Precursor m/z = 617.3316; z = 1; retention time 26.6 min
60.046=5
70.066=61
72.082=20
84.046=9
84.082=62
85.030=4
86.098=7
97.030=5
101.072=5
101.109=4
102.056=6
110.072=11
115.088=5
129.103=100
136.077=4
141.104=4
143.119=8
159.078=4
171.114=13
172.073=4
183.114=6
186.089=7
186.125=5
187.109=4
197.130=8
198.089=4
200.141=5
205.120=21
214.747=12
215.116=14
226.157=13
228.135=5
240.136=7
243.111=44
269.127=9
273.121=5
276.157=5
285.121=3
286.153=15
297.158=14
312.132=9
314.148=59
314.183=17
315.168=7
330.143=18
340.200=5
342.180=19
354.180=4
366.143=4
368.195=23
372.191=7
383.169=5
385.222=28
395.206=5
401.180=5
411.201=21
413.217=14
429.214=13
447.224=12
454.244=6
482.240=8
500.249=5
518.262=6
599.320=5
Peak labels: [(205.120, "y2 +SV"), (276.157, "y3 +A"), (447.224, "y6 +GGG"), (518.262, "y7 +A"), (171.114, "b2 +VA"), (228.135, "b3 +G"), (342.180, "b5 +GG"), (413.217, "b6 +A"), (500.249, "b7 +S"), (187.109, "y2-H2O"), (315.168, "y4-H2O"), (372.191, "y5-H2O"), (429.214, "y6-H2O"), (395.206, "b6-H2O"), (482.240, "b7-H2O"), (143.119, "a2"), (200.141, "a3"), (314.183, "a5"), (385.222, "a6"), (599.320, "prec-H2O"), (172.073, "GGG internal"), (186.089, "AGG internal"), (243.111, "AGGG internal"), (273.121, "GGAS internal"), (60.046, "imm. S"), (72.082, "imm. V")]
Putative IDs:
#1 VAGGGASV (confident)
Elemental formula: C25H44N8O10
Calculated mass: 616.3180 Da
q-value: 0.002
From protein: ATP-citrate synthase (ACLY, P53396)

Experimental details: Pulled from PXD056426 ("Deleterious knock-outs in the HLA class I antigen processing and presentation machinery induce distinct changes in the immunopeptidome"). Sampled organism(s): Homo sapiens. The analysis was done without digesting the sample with a protease. Peptides were fragmented with HCD and the spectra were recorded on Q Exactive HF.